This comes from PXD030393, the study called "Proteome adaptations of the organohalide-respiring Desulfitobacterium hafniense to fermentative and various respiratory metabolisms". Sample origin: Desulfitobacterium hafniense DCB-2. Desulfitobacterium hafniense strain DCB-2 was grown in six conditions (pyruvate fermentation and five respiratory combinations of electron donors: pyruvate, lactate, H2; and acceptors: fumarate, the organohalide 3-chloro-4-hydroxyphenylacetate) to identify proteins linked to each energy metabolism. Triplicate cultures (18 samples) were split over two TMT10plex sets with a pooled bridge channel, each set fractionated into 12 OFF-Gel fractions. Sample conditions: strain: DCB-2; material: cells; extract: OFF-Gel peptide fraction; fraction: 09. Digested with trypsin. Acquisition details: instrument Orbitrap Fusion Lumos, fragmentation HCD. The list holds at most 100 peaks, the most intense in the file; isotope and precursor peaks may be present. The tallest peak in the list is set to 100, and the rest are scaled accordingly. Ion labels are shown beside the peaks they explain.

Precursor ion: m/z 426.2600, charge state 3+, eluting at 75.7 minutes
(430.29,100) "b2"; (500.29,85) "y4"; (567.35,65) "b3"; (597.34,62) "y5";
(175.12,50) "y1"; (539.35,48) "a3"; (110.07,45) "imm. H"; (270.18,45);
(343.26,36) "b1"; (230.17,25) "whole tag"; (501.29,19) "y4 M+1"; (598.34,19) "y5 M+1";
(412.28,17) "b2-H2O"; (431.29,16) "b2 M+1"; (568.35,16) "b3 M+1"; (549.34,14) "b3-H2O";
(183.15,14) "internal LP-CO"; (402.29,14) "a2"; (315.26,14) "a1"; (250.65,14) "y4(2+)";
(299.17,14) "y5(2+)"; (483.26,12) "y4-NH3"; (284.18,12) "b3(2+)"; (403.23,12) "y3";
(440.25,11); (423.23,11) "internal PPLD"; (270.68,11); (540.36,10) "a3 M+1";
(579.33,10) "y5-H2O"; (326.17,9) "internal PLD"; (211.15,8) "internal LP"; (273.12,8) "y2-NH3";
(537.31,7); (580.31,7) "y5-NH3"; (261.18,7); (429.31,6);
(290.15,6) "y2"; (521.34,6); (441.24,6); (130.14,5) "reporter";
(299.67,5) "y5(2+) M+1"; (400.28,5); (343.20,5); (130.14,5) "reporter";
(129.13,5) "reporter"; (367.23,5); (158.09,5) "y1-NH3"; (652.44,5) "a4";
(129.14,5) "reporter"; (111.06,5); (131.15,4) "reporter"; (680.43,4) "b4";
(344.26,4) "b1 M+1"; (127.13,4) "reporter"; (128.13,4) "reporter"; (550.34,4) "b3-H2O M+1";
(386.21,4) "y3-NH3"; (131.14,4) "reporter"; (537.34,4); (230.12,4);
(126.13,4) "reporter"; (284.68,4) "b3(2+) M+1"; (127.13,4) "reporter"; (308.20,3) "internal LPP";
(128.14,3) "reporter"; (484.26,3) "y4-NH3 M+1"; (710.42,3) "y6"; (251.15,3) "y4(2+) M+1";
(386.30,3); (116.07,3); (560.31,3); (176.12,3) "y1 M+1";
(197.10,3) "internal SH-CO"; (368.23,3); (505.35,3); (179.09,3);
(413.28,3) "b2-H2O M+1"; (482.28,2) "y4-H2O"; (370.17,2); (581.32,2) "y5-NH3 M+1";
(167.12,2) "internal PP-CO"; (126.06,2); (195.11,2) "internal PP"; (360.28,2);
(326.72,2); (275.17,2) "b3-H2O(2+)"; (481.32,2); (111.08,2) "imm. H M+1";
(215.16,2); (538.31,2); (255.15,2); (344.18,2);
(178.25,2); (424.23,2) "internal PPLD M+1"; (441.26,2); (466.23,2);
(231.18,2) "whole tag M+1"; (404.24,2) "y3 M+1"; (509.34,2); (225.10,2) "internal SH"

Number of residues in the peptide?
9 residues.

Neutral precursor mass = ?
Multiplying (m/z − 1.00728) by 3 gives a neutral mass of 1275.758 Da.

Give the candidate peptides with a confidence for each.
[+229.1629]-LSHLPPLDR 0.99

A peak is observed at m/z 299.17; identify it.
The m/z 299.17 peak is y5(2+), meaning the last 5 residues (PPLDR), charge 2+.